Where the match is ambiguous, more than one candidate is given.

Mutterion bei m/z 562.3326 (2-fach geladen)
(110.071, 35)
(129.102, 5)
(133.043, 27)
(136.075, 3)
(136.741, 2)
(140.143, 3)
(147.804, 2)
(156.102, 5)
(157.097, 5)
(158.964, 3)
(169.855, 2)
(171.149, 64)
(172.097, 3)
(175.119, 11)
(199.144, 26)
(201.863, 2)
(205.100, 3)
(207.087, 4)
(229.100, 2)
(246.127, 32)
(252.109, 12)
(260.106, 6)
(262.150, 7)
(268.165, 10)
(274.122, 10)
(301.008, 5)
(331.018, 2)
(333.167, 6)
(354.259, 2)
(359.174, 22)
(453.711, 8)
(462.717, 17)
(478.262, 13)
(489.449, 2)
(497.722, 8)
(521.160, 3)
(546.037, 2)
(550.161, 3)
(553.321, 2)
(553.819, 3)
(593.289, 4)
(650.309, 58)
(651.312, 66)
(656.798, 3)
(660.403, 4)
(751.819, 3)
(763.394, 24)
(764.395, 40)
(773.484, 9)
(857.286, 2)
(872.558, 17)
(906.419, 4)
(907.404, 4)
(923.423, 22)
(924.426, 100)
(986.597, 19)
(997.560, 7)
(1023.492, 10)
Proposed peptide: HNVIK(lac)TAIR
Probability correct: 0.75
Identified fragments:
110.071 Imm-H
175.119 y1
252.109 b2
333.167 b3-H2O
553.321 precursor-H2O²⁺
553.819 precursor-NH3²⁺
660.403 y5
773.484 y6
872.558 y7
986.597 y8

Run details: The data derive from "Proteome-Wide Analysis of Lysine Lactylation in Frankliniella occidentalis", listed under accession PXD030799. The sample originates from Frankliniella sp. BIOUG14947-G11. Whole thrips ground in liquid nitrogen, urea lysis, TCA precipitation, trypsin digestion, anti-L-lactyllysine antibody immunoaffinity enrichment; nanoLC reversed-phase C18, 60 min gradient, Orbitrap data-dependent MS/MS (HCD). Sample conditions: material: whole insect; extract: anti-lactyllysine immunoaffinity enrichment. Proteolytic enzyme: trypsin. The measurements used Q Exactive HF as the mass spectrometer and HCD for fragmentation.